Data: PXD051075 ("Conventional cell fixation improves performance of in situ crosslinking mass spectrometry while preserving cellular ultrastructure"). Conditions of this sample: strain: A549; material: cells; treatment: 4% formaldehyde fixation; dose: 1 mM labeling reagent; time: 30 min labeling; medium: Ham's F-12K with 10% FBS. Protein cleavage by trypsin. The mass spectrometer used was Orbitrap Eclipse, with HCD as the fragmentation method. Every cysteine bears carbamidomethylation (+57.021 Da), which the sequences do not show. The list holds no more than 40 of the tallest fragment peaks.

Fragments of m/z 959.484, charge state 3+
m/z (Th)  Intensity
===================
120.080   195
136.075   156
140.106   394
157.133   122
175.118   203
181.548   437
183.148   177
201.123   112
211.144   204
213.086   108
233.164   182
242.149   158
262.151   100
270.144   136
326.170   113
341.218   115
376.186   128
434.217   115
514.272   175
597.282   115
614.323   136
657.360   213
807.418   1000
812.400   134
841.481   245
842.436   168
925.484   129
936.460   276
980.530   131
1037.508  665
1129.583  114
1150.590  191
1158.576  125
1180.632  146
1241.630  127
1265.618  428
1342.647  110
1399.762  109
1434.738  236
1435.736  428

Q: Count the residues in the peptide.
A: 24 amino acid residues.

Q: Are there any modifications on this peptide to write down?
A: Yes. Mods: propionylation on K7.

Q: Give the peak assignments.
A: 175.118 = y1+, 434.217 = y3+, 597.282 = y4+, 807.418 = y6+, 936.460 = y7+, 1037.508 = y8+, 1150.590 = y9+, 1265.618 = y10+, 1435.736 = y12+, 376.186 = b3+, 657.360 = b6+, 841.481 = b7+, 1342.647 = b11+, 233.164 = a2+, 183.148 = internal PL-CO, 211.144 = internal PL, 213.086 = internal DP, 326.170 = internal IDP, 120.080 = immonium F, 136.075 = immonium Y

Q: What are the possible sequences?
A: FIDPLAK[Propionyl]EEENVGIDITEPLYMQR (confidence 0.90)

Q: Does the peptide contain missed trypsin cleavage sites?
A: The peptide contains none.

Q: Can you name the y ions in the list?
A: y1, y3, y4, y6, y7, y8, y9, y10 and y12.

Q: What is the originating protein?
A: DNA replication licensing factor MCM4 (MCM4, P33991, Homo sapiens), residues 173 to 196.

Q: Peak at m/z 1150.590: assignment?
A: Ion: y9+. m/z: 1150.590. Corresponds to the last 9 residues (ITEPLYMQR), charge 1+.